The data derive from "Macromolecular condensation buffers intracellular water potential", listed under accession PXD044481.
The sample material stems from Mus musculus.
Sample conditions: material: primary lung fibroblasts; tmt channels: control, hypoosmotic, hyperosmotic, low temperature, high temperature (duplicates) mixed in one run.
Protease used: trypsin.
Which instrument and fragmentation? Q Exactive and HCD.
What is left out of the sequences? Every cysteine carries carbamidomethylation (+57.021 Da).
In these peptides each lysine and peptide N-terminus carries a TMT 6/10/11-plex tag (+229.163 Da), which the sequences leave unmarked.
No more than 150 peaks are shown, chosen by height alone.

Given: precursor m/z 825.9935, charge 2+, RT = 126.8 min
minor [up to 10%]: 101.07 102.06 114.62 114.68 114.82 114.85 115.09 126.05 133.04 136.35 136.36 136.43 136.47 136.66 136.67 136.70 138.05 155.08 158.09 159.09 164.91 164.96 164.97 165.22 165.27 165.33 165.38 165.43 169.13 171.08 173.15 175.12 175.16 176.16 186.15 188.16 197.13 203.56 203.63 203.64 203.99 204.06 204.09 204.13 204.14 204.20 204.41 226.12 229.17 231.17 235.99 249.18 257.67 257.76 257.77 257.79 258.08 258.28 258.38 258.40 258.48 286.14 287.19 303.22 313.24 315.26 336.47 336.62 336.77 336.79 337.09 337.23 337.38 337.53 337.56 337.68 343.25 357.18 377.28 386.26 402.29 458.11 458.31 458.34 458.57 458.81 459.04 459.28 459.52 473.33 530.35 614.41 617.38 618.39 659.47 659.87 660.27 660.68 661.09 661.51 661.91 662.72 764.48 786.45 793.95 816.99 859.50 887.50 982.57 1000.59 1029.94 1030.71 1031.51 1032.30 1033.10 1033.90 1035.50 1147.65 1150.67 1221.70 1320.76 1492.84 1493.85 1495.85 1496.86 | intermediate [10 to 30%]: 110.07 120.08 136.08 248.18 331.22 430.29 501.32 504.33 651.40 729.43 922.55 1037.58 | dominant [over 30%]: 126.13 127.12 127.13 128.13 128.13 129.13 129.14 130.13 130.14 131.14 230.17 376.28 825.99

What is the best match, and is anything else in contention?
TVALDGTLFQK, probability 99%

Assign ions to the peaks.
intact tag = 230.17, tag reporter = 130.13, tag reporter = 129.13, tag reporter = 128.13, tag reporter = 129.14, tag reporter = 128.13, tag reporter = 127.13, tag reporter = 127.12, tag reporter = 126.13, y1 = 376.28, tag reporter = 131.14, tag reporter = 130.14, precursor^2+ = 825.99, b1 = 331.22, b5 = 729.43, b3 = 501.32, y6 = 922.55, imm(F) = 120.08, b2 = 430.29, y2 = 504.33, y3 = 651.40, y7 = 1037.58, b7 = 887.50, b4 = 614.41, a1 = 303.22, b8 = 1000.59, a3 = 473.33, y4 = 764.48, y8 = 1150.67, y9 = 1221.70, b6 = 786.45, intact tag isotope = 231.17, a2 = 402.29, b9 = 1147.65, internal-LDG = 286.14, y1 isotope = 377.28, precursor-18^2+ = 816.99, imm(Q) = 101.07, y10 = 1320.76, a7 = 859.50, internal-ALDG = 357.18, b8-18 = 982.57

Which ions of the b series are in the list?
b1, b2, b3, b4, b5, b6, b7, b8 and b9.

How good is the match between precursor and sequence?
Computed m/z 825.9952, giving -2.0 ppm error.